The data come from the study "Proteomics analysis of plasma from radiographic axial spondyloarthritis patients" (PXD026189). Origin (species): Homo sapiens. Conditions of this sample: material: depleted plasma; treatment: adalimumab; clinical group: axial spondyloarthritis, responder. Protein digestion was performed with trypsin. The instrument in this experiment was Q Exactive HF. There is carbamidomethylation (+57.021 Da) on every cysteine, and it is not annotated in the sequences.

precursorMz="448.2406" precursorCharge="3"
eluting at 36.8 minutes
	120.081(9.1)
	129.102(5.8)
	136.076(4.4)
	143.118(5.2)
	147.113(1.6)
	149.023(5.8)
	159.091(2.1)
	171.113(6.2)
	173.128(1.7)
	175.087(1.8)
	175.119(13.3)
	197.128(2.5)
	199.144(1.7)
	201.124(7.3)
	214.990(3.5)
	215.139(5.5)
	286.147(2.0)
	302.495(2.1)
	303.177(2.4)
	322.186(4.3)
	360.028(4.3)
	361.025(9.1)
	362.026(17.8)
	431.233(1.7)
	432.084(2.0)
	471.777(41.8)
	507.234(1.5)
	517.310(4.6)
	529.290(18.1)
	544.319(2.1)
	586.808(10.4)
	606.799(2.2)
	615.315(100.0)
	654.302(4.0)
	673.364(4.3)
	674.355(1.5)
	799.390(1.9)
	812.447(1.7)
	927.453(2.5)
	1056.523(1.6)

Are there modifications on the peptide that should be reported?
Yep: deamidation on N4.

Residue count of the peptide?
It has 11 residues.

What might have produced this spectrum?
IGDN(+0.98)LRELQQR
Confidence: 99%
Runners-up: none in contention

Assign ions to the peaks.
a2 143.12
b2 171.11
y1 175.12
y2-NH3 286.15
y2 303.18
y3 431.23
y7++ 471.78
y8++ 529.29
y4 544.32
y9++ 586.81
y10-NH3++ 606.80
y10++ 615.32
y5 673.36
b7 799.39

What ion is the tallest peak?
The peak at m/z 615.315 comes from y10++, that is, the last 10 residues (GDNLRELQQR), charge 2+.

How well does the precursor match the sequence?
By calculation the m/z is 448.2406, which means an error of -0.1 ppm.

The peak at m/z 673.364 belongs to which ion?
The ion observed at m/z 673.364 is y5. It represents the last 5 residues (ELQQR), charge 1+.

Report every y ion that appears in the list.
y1, y2, y3, y4, y5, y7, y8, y9 and y10.